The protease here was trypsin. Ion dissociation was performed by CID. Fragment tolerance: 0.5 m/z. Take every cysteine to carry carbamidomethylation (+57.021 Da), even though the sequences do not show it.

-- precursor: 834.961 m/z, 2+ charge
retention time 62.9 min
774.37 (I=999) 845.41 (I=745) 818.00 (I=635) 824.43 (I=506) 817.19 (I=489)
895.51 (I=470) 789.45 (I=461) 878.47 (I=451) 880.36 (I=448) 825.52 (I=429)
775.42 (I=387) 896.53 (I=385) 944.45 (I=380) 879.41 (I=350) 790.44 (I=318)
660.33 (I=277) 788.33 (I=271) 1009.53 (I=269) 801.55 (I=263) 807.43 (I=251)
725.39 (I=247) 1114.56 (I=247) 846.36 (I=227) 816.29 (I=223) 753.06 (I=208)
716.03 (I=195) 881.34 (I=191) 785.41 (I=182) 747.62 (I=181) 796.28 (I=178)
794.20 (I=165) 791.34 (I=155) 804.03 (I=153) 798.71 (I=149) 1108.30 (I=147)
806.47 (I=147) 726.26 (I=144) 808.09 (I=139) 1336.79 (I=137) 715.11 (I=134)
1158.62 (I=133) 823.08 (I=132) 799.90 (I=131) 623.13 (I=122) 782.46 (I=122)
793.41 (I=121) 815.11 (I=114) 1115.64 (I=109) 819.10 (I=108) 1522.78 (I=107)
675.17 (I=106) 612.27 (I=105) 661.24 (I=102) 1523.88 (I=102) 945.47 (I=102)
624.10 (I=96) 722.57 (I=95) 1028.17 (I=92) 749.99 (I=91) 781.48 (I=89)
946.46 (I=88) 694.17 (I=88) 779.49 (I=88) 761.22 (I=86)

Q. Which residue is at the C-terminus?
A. Lysine, symbol K.

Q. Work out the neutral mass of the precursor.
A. The expression (m/z − 1.00728) × 2 evaluates to 1667.907 Da.

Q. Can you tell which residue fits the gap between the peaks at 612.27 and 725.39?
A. gap=113.12; residue=leucine or isoleucine (L/I); residue mass=113.08

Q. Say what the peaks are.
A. y6 at 660.33; y7 at 774.37; y8 at 845.41; y9 at 944.45; y11 at 1114.56; b7 at 612.27; b8 at 725.39; b9 at 824.43; b10 at 895.51; b11 at 1009.53; b14 at 1336.79; b16 at 1522.78; b9-H2O at 806.47; y6 isotope at 661.24; b8 isotope at 726.26; y7 isotope at 775.42; y8 isotope at 846.36; y9 isotope at 945.47; y11 isotope at 1115.64; b16 isotope at 1523.88

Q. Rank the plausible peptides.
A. AAALDLGLVANPTESVK
Est. probability: 0.99
Runners-up: none found